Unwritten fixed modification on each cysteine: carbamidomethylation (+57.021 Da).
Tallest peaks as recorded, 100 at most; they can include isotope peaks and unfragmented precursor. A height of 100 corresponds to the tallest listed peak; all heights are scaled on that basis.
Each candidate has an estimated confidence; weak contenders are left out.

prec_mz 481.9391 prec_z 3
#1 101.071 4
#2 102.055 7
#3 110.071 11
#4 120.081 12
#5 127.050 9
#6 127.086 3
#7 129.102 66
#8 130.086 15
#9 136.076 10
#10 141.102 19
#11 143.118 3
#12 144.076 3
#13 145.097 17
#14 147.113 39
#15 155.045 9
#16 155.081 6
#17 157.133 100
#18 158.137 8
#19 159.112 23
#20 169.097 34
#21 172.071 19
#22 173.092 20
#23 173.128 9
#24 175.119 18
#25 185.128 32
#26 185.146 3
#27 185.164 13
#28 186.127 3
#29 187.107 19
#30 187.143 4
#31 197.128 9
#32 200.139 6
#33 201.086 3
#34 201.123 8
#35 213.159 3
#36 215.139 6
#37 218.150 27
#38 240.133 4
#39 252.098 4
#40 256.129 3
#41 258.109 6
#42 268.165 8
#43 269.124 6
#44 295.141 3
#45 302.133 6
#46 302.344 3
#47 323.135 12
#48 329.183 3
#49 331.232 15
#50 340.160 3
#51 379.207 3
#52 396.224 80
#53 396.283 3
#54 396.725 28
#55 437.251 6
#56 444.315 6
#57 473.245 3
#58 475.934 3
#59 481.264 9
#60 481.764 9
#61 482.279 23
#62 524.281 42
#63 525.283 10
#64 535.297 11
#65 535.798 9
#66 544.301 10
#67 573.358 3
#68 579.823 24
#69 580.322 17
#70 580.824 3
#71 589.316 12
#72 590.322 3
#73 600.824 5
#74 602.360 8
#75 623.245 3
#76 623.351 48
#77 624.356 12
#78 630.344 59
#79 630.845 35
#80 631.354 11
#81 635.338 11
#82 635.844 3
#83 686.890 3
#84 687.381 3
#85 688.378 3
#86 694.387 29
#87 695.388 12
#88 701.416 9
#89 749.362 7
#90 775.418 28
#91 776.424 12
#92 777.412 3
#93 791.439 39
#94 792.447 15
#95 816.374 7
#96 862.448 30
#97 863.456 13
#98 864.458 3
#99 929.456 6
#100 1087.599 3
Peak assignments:
ion	m/z
y1	147.113
y2	218.150
y3	331.232
y4	444.315
y5	573.358
y6	701.416
y9	1087.599
y9++	544.301
y10++	579.823
y11++	630.344
y12++	686.890
b2	185.128
y1-H2O	129.102
y1-NH3	130.086
y2-H2O	200.139
y2-NH3	201.123
y9-H2O++	535.297
b3-H2O	268.165
a2	157.133
prec-H2O+++	475.934
int(TAE)	302.133
Imm-Q	101.071
Imm-E	102.055
a2 iso1	158.137
y9-H2O++ iso1	535.798
y10++ iso1	580.322
y10++ iso2	580.824
y11++ iso1	630.845
Likeliest peptide: ALTAEEKQEIIAK
Probability: 0.99
Other candidates: none
Molecular formula: C63H110N16O22; Cleavages seen: 10 of 12; Order taken from the database: E5-K7
Looks chimeric with: GNPAVSYVR (2+), giving b2 172.071, y1 175.119, b3 269.124, b4 340.160, y3 437.251, y4 524.281, y5 623.351, y6 694.387, y7 791.439

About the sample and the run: Digested with trypsin.